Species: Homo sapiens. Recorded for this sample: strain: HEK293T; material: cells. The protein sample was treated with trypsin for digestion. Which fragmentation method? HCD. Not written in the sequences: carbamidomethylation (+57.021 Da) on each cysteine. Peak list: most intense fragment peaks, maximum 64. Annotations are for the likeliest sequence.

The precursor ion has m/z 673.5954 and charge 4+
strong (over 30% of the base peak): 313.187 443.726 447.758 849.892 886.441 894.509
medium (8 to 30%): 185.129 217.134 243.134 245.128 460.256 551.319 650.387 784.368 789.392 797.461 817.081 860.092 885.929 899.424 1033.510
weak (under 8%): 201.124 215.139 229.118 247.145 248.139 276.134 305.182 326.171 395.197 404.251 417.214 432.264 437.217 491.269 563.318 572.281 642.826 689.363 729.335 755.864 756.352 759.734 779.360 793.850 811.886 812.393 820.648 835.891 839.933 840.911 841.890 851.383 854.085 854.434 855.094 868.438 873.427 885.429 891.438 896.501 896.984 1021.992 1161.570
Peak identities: 215.139 a2 | 243.134 b2 | 305.182 y3 | 404.251 y4 | 447.758 y8++ | 491.269 int. PFVF | 551.319 y5 | 650.387 y6 | 755.864 b13++ | 759.734 y20+++ | 784.368 b14++ | 797.461 y7 | 817.081 y22+++ | 839.933 y15++ | 849.892 b15++ | 860.092 y23+++ | 894.509 y8 | 899.424 b16++
ID: IEGDNENKLPREDGMVPFVFVGTK, 99%
Modifications: none
Formula: C119H187N31O38S
Theoretical neutral mass: 2690.3374 Da
Matched intensity: 39%
Bond coverage: 13 of 23
Protein match: RNA-binding protein FXR1 (FXR1, P51114)
Neutral mass: 2690.352 Da
Residues whose order the peaks leave open: G3-D4, N5-L9, P10-D13, G22-K24